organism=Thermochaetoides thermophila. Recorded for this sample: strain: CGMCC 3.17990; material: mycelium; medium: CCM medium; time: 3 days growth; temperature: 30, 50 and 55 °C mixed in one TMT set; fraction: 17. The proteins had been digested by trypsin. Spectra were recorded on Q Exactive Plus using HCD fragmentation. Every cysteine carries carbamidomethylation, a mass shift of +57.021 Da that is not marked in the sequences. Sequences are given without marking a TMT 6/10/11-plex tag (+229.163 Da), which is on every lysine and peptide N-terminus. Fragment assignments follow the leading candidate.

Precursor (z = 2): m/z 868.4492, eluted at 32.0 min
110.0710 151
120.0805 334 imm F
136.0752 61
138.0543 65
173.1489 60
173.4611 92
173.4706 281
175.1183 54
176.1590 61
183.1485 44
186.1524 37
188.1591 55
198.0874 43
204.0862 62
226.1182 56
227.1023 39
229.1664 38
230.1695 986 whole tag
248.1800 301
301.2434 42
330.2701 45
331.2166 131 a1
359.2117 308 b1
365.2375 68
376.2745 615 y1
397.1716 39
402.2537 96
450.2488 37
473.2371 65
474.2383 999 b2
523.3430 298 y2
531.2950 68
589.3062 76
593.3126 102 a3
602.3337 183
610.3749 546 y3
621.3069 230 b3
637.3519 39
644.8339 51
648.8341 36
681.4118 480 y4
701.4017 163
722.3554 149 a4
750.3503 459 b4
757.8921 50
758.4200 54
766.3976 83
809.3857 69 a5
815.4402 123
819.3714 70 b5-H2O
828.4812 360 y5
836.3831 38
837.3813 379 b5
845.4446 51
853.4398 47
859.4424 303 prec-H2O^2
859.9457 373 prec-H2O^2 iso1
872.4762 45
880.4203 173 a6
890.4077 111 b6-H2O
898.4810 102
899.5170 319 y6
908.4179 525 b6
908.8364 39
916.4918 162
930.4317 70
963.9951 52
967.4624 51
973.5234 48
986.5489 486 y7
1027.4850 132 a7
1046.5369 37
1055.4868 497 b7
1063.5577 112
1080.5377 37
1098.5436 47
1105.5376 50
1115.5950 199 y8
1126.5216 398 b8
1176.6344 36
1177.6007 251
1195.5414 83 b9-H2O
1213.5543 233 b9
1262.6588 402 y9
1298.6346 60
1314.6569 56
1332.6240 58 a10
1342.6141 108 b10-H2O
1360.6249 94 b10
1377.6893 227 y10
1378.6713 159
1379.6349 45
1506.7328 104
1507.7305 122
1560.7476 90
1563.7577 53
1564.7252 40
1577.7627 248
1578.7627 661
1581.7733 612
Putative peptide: EDFESAFASFK
Est. probability: 99%
Modifications: only the fixed ones | Theoretical neutral mass: 1734.8870 Da | Precursor mass error: -1.8 ppm | Intensity explained: 64% | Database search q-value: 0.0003 | From protein: Putative calcium ion binding protein (CTHT_0015240, G0S1Y0) | Taxon: Chaetomium thermophilum | Precursor neutral mass: 1734.884 Da